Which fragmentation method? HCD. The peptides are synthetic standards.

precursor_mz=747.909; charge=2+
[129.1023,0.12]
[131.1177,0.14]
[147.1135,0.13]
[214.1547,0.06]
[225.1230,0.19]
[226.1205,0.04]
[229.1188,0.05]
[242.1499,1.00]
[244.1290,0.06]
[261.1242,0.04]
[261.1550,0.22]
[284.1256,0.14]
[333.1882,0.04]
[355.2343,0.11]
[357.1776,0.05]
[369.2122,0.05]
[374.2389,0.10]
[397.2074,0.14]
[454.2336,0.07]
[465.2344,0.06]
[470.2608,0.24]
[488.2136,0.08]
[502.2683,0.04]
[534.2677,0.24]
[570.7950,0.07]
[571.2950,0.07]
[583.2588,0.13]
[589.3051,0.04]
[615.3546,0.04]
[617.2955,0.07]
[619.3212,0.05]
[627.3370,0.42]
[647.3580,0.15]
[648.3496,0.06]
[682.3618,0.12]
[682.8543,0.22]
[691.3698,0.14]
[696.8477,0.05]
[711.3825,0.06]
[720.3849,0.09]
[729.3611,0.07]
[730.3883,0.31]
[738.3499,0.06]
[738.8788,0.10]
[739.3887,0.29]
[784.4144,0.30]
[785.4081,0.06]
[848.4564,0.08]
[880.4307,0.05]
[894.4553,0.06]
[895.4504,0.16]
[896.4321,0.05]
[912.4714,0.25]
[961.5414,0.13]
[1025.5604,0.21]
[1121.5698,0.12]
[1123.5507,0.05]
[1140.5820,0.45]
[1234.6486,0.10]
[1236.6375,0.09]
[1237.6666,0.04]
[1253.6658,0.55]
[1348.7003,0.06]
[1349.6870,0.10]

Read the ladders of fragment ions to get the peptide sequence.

Charge 2+ and m/z 747.909 put the neutral mass of the precursor at 1493.803 Da.

y series (read from the C-terminus; start 19.018, water plus a proton):
y1 147.1135: +128.0957 = K
y2 261.1550: +114.0415 = N
y3 374.2389: +113.0839 = L/I
y4 534.2677: +160.0288 = C(+57.02)
y5 647.3580: +113.0903 = L/I
y6 784.4144: +137.0564 = H
y7 912.4714: +128.0570 = Q
y8 1025.5604: +113.0890 = L/I
y9 1140.5820: +115.0216 = D
y10 1253.6658: +113.0838 = L/I
From the last y ion to the whole peptide (MH+): 241.14 = a gap consistent with L/I + Q

b series (read from the N-terminus; start 1.007, a proton):
b2 242.1499: +241.1426 = a gap consistent with L/I + Q
b3 355.2343: +113.0844 = L/I
b4 470.2608: +115.0265 = D
b 848.4564: +378.1956 = a gap, left open
b 961.5414: +113.0850 = L/I
b 1121.5698: +160.0284 = C(+57.02)
b 1234.6486: +113.0788 = L/I
b 1348.7003: +114.0517 = N
From the last b ion to the whole peptide (MH+, less water): 128.10 = K

Result: [gap 241.1426]LDLQHLC(+57.02)LNK, incomplete where a mass is shown. L = Leu or Ile.

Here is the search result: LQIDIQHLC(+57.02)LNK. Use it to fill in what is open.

241.1426: LQ, 241.143 by calculation
The whole peptide comes to 1493.802 Da, against 1493.803 measured.

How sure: 99%
Peak assignments: 242.1499 -> b2; 1253.6658 -> y10; 1140.5820 -> y9; 627.3370 -> y10++; 784.4144 -> y6; 739.3887 -> precursor-NH3++; 912.4714 -> y7; 534.2677 -> y4; 470.2608 -> b4; 682.8543 -> y11-NH3++; 261.1550 -> y2; 1025.5604 -> y8; 225.1230 -> b2-NH3; 895.4504 -> y7-NH3; 647.3580 -> y5; 691.3698 -> y11++; 961.5414 -> b8; 147.1135 -> y1; 1121.5698 -> b9; 129.1023 -> y1-H2O; 682.3618 -> y11-H2O++; 355.2343 -> b3; 1234.6486 -> b10; 374.2389 -> y3; 1236.6375 -> y10-NH3; 848.4564 -> b7; 571.2950 -> y9++ 13C; 570.7950 -> y9++; 244.1290 -> y2-NH3; 214.1547 -> a2; 1348.7003 -> b11; 357.1776 -> int(QID); 229.1188 -> int(ID); 1123.5507 -> y9-NH3